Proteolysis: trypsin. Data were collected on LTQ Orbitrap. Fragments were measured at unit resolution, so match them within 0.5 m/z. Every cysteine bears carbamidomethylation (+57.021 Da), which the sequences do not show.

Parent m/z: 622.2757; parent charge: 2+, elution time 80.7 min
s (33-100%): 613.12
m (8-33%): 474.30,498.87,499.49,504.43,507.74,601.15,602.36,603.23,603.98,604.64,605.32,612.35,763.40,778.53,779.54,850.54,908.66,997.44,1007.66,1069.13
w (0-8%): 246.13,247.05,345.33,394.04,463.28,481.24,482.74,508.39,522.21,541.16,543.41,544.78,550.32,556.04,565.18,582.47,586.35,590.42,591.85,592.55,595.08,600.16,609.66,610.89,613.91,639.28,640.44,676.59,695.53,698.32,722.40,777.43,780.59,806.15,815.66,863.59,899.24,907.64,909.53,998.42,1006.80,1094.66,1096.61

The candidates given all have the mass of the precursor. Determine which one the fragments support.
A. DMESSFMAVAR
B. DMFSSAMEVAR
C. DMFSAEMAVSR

The answer is B.

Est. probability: 99%
Assigned peaks: {"613.12": "prec-H2O 2+", "997.44": "y9", "850.54": "y8", "605.32": "y5", "499.49": "y9 2+", "474.30": "y4", "763.40": "y7", "550.32": "b5-H2O", "481.24": "b4", "394.04": "b3", "345.33": "y3", "639.28": "b6", "247.05": "b2", "246.13": "y2", "899.24": "b8", "463.28": "b4-H2O"}